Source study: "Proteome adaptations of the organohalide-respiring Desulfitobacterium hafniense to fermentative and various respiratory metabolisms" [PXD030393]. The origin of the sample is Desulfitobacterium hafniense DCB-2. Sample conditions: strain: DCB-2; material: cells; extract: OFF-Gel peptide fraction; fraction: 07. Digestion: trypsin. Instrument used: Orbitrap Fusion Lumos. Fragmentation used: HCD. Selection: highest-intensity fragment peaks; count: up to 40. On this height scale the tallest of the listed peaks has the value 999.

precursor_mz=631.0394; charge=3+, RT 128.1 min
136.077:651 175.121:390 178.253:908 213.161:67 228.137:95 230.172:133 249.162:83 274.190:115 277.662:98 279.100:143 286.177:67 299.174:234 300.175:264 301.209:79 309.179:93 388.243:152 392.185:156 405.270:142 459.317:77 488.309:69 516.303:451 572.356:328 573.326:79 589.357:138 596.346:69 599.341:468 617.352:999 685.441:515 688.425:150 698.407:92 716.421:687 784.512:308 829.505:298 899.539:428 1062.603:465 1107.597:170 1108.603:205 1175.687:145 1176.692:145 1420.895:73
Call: (tmt)-ASQTVLYDVLNALVR
Certainty: near certain
Alternatives: none close
Elemental formula: C82[13C]4H144N21[15N]O25; Calculated monoisotopic mass: 1890.0778 Da; Precursor error: +9.8 ppm; Intensity explained: 81%; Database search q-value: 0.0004; Measured neutral mass: 1890.096 Da; Order not fixed by the main ion series: N11-L13
Identified fragments:
ion	m/z
b4	617.352
b5	716.421
imm(Y)	136.077
y6	685.441
b4-H2O	599.341
y9	1062.603
b3	516.303
y8	899.539
y1	175.121
y5	572.356
y7	784.512
b6	829.505
LNA internal	299.174
b8 13C	1108.603
b8	1107.597
LYD internal	392.185
b2	388.243
a5	688.425
y10	1175.687
y10 13C	1176.692
YD internal	279.100
a4	589.357
whole tag	230.172
y2	274.190
LN internal	228.137
b5-H2O	698.407
b1	301.209
a3	488.309
VL internal	213.161